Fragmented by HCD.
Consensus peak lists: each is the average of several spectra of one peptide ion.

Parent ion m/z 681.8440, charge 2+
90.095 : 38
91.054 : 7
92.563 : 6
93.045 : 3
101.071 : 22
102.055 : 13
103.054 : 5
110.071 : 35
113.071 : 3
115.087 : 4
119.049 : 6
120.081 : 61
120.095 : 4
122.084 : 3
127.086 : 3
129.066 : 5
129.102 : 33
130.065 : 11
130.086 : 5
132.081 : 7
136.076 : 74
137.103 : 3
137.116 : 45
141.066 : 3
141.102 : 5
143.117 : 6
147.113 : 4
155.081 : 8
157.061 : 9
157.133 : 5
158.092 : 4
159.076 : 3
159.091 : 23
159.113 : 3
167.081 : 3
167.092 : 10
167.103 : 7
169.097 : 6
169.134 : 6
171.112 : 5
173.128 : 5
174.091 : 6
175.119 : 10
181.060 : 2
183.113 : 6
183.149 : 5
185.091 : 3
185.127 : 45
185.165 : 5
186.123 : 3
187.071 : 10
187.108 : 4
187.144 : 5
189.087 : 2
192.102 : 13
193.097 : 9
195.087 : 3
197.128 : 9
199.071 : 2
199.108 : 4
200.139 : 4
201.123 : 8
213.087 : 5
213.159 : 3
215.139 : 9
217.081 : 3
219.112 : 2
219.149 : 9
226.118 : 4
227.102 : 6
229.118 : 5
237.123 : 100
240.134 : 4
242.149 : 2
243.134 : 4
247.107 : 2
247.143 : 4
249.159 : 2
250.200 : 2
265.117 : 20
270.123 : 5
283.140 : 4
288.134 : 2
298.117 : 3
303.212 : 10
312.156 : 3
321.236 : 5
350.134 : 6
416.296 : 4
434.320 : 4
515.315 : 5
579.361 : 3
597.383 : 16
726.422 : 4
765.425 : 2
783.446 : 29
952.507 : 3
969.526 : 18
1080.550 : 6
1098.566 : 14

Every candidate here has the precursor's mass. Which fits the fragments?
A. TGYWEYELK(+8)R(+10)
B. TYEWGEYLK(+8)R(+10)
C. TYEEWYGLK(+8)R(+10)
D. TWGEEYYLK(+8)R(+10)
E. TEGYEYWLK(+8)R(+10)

B. Matched b and y ions by option: 5 for A, 9 for B, 6 for C, 5 for D and 4 for E.

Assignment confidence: very high
Annotated peaks:
immonium E 102.055
immonium Y 136.076
immonium W 159.091
y1 185.127
a2 237.123
b2-H2O 247.107
b2 265.117
y2 321.236
GEY internal 350.134
y3 434.320
y4 597.383
y5 726.422
y6 783.446
y7-NH3 952.507
y7 969.526
y8-H2O 1080.550
y8 1098.566